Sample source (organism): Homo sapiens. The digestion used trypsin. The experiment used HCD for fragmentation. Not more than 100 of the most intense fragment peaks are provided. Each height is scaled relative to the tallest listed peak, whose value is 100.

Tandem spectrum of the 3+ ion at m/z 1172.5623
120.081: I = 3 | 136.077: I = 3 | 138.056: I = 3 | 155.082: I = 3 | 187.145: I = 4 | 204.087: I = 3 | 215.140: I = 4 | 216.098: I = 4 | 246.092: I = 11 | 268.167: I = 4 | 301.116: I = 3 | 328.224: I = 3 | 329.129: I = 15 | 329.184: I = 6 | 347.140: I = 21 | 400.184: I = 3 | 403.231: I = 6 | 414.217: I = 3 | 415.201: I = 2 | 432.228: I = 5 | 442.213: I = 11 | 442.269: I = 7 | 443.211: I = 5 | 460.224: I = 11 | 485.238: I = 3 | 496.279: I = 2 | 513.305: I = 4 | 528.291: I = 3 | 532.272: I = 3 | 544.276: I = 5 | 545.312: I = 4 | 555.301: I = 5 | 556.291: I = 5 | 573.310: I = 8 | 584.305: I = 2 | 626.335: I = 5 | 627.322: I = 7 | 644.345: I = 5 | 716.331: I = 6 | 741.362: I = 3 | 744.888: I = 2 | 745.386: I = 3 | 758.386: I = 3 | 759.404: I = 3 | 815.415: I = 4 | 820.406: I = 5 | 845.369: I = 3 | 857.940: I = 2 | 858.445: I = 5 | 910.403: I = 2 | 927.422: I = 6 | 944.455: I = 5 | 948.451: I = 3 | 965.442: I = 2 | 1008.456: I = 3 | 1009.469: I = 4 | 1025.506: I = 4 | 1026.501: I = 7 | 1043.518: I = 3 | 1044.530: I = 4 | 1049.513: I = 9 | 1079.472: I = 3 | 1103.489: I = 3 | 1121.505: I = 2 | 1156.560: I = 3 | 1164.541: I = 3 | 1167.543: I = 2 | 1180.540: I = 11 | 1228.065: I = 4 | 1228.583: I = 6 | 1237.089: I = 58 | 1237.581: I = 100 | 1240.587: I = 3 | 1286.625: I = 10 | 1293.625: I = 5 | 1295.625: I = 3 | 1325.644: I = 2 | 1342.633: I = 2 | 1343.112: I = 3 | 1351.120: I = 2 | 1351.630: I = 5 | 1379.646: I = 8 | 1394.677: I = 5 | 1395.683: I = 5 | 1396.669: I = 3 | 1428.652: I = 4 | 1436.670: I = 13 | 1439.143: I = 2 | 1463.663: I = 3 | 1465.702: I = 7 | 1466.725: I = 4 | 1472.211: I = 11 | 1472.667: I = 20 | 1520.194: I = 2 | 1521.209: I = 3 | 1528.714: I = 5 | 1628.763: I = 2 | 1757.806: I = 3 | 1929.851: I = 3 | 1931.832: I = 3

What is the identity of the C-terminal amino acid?
Lysine, written K.

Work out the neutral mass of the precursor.
First m/z − 1.00728, then × 3: 3514.665 Da.

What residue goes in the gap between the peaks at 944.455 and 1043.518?
Difference 99.063, in line with valine (V) (residue mass 99.068).

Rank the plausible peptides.
* MNTLLANGEVPGLFEGDEYATLMTQC[Carbamidomethyl]KEGAQK: 0.99

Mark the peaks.
y22++ 13C (1237.581), y22++ (1237.089), b3 (347.140), b3-H2O (329.129), y26++ (1436.670), b2 (246.092), b4-H2O (442.213), b4 (460.224), y10 (1180.540), y23++ (1286.625), y9 (1049.513), b5 (573.310), y25++ (1379.646), b10-NH3 (1026.501), internal NTLL (442.269), y13 (1465.702), b6-NH3 (627.322), y4 (403.231), b9-NH3 (927.422), y22-NH3++ (1228.583), y3-NH3 (329.184), b6-H2O (626.335), b5-H2O (555.301), y24++ 13C (1351.630), y12 13C (1395.683), y7 (820.406), b9 (944.455), y11 (1293.625), y28++ (1528.714), internal PGLFE (544.276), a4 (432.228), b6 (644.345), y12 (1394.677), internal TL (215.140), b8 (815.415), y22-H2O++ (1228.065), b10 13C (1044.530), a5 (545.312), internal NT (216.098), internal PGL (268.167), b10-H2O (1025.506), internal TL-CO (187.145), y27-NH3++ (1463.663), y5 (532.272), Imm-F (120.081), y19++ (1103.489), b10 (1043.518), internal NGE (301.116), Imm-Y (136.077), y8 (948.451), y15 (1757.806), internal TLL (328.224), b7-NH3 (741.362), internal NGEV (400.184), y17 (1929.851), b7 (758.386), internal PG (155.082), y24++ (1351.120), y17++ (965.442), y24-NH3++ (1342.633), y28-NH3++ (1520.194), y14 (1628.763)

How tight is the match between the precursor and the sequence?
m/z calculated: 1172.5546. Resulting error: +6.6 ppm.

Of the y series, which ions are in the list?
y4, y5, y7, y8, y9, y10, y11, y12, y13, y14, y15, y17, y19, y22, y23, y24, y25, y26 and y28.

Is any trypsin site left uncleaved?
1, after K27.